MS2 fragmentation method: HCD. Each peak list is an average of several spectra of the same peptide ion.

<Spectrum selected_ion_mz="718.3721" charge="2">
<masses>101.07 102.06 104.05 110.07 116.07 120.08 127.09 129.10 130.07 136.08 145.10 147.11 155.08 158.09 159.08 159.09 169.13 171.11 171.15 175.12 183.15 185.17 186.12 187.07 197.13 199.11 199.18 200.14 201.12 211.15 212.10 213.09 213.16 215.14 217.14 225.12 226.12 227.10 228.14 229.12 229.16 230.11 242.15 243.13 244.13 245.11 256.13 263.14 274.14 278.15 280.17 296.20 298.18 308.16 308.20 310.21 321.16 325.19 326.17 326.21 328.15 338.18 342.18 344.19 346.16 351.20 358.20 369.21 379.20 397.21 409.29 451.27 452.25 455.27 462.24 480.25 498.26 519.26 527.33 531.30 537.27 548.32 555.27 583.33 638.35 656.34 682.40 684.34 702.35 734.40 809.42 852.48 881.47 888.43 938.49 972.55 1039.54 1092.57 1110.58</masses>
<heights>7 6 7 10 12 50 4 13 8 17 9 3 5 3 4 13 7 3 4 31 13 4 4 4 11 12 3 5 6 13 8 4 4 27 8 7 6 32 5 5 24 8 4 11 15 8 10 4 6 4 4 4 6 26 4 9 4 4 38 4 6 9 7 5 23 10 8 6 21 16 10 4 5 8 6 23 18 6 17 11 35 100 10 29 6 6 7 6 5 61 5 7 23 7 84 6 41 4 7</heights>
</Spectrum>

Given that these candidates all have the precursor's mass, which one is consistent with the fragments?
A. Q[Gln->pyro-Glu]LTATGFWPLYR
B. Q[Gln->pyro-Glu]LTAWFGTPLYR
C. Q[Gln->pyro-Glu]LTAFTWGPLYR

Option A.

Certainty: 99%
Peak annotations: imm. F (120.08); imm. Y (136.08); y1-NH3 (158.09); TG internal (159.08); imm. W (159.09); y1 (175.12); PL-CO internal (183.15); a2 (197.13); PL internal (211.15); ATG-H2O internal (212.10); LT internal (215.14); b2 (225.12); ATG internal (230.11); TAT-H2O internal (256.13); TAT internal (274.14); a3 (298.18); b3-H2O (308.16); y2-NH3 (321.16); b3 (326.17); y2 (338.18); a4 (369.21); b4-H2O (379.20); b4 (397.21); y3 (451.27); b5-H2O (480.25); b5 (498.26); y4-NH3 (531.30); b6-H2O (537.27); y4 (548.32); b6 (555.27); b7-H2O (684.34); b7 (702.35); y5 (734.40); y6 (881.47); b8 (888.43); y7 (938.49); y8 (1039.54); y9-H2O (1092.57); y9 (1110.58)